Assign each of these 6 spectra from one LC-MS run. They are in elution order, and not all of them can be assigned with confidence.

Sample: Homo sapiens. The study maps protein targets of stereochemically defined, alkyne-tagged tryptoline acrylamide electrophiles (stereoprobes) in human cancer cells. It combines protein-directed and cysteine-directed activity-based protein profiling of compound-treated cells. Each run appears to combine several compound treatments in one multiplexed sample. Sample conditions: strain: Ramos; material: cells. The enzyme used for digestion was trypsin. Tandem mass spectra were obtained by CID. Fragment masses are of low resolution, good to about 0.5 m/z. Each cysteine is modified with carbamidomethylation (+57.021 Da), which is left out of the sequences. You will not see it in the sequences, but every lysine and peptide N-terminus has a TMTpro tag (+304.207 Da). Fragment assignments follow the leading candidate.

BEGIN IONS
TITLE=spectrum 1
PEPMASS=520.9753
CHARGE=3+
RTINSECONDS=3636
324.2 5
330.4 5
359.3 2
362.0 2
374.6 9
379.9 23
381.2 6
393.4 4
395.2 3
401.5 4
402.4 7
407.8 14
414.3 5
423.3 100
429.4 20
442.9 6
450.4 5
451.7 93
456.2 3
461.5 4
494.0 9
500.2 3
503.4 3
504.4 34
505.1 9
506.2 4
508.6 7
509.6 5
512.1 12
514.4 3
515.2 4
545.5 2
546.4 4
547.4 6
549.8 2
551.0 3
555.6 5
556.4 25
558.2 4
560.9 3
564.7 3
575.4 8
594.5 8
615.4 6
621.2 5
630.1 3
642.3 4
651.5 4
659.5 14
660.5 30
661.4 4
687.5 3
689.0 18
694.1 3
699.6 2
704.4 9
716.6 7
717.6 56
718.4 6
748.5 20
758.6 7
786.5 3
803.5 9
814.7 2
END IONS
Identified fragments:
575.4 y5
704.4 y6
803.5 y7
451.7 y8(2+)
546.4 b2
659.5 b3
758.6 b4
379.9 b4(2+)
429.4 b5(2+)
494.0 b6(2+)
594.5 b8(2+)
Best match: LQLVVENSAQR (0.99)
PTMs: only the fixed ones; Calculated monoisotopic mass: 1559.8956 Da; Matched intensity: 29%

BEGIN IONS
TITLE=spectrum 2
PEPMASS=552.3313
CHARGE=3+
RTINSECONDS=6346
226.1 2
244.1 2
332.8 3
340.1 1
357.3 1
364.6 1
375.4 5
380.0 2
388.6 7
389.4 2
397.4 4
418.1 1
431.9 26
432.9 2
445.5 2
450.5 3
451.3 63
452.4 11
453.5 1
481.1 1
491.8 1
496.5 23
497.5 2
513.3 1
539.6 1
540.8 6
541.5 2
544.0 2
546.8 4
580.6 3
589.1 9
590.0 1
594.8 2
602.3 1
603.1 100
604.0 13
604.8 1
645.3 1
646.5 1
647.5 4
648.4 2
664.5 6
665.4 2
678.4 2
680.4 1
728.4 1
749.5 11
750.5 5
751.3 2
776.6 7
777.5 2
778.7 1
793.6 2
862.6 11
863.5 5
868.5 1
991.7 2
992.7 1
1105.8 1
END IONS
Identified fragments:
451.3 y1
664.5 y3
332.8 y3(2+)
793.6 y4
397.4 y4(2+)
678.4 b3
749.5 b4
375.4 b4(2+)
862.6 b5
431.9 b5(2+)
496.5 b6(2+)
603.1 b8(2+)
647.5 y3-NH3
776.6 y4-NH3
452.4 y1 isotope
648.4 y3-NH3 isotope
665.4 y3 isotope
750.5 b4 isotope
777.5 y4-NH3 isotope
863.5 b5 isotope
Best match: IMEAIENVK (0.99)
PTMs: only the fixed ones; Calculated monoisotopic mass: 1653.9621 Da; Matched intensity: 76%

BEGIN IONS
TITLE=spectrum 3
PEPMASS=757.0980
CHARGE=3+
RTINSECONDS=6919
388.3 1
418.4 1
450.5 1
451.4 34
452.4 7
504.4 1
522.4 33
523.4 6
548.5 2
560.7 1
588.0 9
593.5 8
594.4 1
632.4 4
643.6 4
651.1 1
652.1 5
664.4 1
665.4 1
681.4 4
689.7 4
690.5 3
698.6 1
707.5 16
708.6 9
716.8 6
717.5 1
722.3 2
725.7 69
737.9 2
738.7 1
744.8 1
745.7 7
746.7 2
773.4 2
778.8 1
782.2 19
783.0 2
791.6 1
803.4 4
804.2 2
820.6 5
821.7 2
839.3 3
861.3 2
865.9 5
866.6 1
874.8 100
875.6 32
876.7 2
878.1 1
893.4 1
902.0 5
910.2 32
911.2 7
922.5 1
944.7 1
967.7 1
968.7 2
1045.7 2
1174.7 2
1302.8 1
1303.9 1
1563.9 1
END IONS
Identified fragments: no ion series assigned
Best match: unknown

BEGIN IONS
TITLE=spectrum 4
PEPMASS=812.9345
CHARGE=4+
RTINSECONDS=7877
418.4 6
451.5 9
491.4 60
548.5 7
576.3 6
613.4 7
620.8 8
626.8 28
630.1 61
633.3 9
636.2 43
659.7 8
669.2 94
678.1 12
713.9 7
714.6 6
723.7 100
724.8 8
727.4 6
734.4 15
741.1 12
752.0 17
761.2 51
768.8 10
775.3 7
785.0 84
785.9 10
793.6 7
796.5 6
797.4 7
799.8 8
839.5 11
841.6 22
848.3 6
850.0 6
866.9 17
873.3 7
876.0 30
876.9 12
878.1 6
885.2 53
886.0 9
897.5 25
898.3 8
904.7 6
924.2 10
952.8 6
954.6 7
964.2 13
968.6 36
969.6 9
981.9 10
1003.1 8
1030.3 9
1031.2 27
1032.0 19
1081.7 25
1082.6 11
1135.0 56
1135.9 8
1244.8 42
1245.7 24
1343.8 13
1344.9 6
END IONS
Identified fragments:
633.3 y5
734.4 y6
897.5 y7
968.6 y8
1081.7 y9
1244.8 y10
1343.8 y11
741.1 y12(2+)
1135.0 y19(2+)
491.4 b3(2+)
613.4 b5(2+)
678.1 b6(2+)
885.2 b10(2+)
636.2 b11(3+)
1003.1 b12(2+)
669.2 b12(3+)
723.7 b13(3+)
761.2 b14(3+)
839.5 b16(3+)
969.6 y8 isotope
1082.6 y9 isotope
1245.7 y10 isotope
1344.9 y11 isotope
Best match: EKDPFEVDLSHVYLAYTEESLR (0.99)
PTMs: only the fixed ones; Calculated monoisotopic mass: 3247.6898 Da; Matched intensity: 57%

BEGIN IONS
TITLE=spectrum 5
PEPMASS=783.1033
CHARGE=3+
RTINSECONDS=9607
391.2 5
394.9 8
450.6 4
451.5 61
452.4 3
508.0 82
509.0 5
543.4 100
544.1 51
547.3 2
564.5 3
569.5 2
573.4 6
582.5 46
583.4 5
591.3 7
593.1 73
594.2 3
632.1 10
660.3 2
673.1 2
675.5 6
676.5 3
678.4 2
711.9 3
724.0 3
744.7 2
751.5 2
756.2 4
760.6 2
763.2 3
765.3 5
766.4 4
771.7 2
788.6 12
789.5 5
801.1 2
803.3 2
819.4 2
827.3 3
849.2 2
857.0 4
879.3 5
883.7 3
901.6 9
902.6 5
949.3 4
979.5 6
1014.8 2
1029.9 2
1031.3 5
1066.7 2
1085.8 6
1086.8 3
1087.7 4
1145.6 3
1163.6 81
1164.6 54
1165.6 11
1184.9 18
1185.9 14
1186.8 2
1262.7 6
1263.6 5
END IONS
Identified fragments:
391.2 y3
591.3 y5
819.4 y7
979.5 y8
1163.6 y10
582.5 y10(2+)
1262.7 y11
632.1 y11(2+)
724.0 y13(2+)
675.5 b4
788.6 b5
394.9 b5(2+)
901.6 b6
451.5 b6(2+)
1014.8 b7
508.0 b7(2+)
1085.8 b8
543.4 b8(2+)
1184.9 b9
593.1 b9(2+)
1145.6 y10-H2O
883.7 b6-H2O
676.5 b4 isotope
789.5 b5 isotope
902.6 b6 isotope
1086.8 b8 isotope
1164.6 y10 isotope
1185.9 b9 isotope
1263.6 y11 isotope
Best match: EIAGLLLAVPSCDISLTDR (0.99)
PTMs: only the fixed ones; Calculated monoisotopic mass: 2346.2789 Da; Matched intensity: 79%

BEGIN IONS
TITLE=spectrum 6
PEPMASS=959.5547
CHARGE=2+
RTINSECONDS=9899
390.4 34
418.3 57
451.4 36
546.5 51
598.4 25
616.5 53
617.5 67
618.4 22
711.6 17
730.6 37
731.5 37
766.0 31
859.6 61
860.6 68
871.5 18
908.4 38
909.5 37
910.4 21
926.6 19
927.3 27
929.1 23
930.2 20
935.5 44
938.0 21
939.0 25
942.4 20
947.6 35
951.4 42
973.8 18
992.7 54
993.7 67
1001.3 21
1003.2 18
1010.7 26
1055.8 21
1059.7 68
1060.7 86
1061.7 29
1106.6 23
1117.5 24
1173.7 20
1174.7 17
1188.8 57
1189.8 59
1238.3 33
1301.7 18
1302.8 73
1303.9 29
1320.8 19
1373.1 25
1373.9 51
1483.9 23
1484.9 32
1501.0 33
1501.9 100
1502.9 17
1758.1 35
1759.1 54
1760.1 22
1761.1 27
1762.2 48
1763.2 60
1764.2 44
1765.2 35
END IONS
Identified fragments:
616.5 y5
1059.7 y9
1188.8 y10
1301.7 y11
1501.0 y13
418.3 b1
546.5 b2
617.5 b3
730.6 b4
859.6 b5
1060.7 b7
1173.7 b8
1302.8 b9
598.4 y5-H2O
1483.9 y13-NH3
390.4 a1
618.4 b3 isotope
1061.7 b7 isotope
1174.7 b8 isotope
1303.9 b9 isotope
Best match: IQALESNLENLLTR (0.99)
PTMs: only the fixed ones; Calculated monoisotopic mass: 1917.0856 Da; Matched intensity: 36%